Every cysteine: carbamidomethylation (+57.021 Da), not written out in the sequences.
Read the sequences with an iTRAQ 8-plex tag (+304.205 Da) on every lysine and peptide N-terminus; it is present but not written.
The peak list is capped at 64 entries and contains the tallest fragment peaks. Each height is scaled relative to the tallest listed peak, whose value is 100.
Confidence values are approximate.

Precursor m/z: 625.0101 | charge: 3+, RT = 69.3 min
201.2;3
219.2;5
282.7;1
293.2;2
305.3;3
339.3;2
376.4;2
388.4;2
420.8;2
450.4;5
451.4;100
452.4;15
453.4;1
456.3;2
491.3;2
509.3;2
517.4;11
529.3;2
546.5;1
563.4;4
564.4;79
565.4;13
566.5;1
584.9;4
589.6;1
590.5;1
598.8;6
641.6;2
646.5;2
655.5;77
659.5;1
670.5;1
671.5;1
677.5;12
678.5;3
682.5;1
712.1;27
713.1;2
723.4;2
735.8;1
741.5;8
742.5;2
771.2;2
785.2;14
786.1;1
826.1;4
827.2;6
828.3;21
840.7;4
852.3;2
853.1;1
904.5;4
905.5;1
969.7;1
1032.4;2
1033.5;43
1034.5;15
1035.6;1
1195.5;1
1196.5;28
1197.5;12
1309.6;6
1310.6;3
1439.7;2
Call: ADSYYEYLLK (confidence 99%)
Modifications: only the fixed ones; Theoretical neutral mass: 1872.0130 Da; Precursor error: -2.4 ppm; Cleavages seen: 7 of 9; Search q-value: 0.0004
Identified fragments: 451.4 [y1] | 452.4 [y1 M+1] | 491.3 [b2] | 517.4 [b6(2+)] | 564.4 [y2] | 565.4 [y2 M+1] | 598.8 [b7(2+)] | 655.5 [b8(2+)] | 677.5 [y3] | 678.5 [y3 M+1] | 712.1 [b9(2+)] | 723.4 [b4-H2O] | 741.5 [b4] | 742.5 [b4 M+1] | 840.7 [y4] | 904.5 [b5] | 905.5 [b5 M+1] | 1033.5 [b6] | 1034.5 [b6 M+1] | 1196.5 [b7] | 1197.5 [b7 M+1] | 1309.6 [b8] | 1310.6 [b8 M+1]

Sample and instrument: The sample comes from Rattus rattus. Sample details: material: INS-1E insulinoma cells; strain: INS-1E. The enzyme used for digestion was trypsin. Mass spectrometer LTQ Orbitrap Velos, fragmentation CID. Low-resolution MS/MS; allow 0.5 m/z on fragment masses.